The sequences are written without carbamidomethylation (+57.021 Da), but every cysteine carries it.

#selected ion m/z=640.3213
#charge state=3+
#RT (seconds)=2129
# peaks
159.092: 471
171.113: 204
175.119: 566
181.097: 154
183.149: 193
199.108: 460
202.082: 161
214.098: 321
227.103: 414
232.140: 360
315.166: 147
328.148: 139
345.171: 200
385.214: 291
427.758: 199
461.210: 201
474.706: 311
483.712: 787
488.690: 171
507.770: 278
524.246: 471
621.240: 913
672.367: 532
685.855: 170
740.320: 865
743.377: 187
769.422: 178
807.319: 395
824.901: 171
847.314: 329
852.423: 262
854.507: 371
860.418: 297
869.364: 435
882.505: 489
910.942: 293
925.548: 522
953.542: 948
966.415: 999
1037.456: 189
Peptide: VTSRVEPIAPETDAYDR
Assignment confidence: high
Other candidates: none found
Modified residues: none
Elemental formula: C82H131N23O30
Calculated mass: 1917.9432 Da
Matched intensity: 60%
Cleavages seen: 8 of 16
Protein's organism: Moorella thermoacetica
Precursor neutral mass: 1917.942 Da
Order not shown by the fragments: V1-E6, T12-D13, A14-D16
Fragment assignments: 175.12 y_1 | 199.11 internal-EP-CO | 227.10 internal-EP | 328.15 internal-PET | 385.21 b_7(2+) | 474.71 y_8-H2O(2+) | 483.71 y_8(2+) | 524.25 y_4 | 672.37 b_6 | 740.32 y_6 | 769.42 b_7 | 854.51 a_8 | 869.36 y_7 | 882.51 b_8 | 925.55 a_9 | 953.54 b_9 | 966.42 y_8 | 1037.46 y_9

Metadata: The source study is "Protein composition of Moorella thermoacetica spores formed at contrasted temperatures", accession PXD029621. Species: Moorella thermoacetica ATCC 39073. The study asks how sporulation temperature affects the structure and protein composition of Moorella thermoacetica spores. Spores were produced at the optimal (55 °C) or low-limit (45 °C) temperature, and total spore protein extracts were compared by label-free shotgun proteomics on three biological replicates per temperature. Proteolysis was carried out with trypsin. The measurements used Exactive Plus as the mass spectrometer and HCD for fragmentation.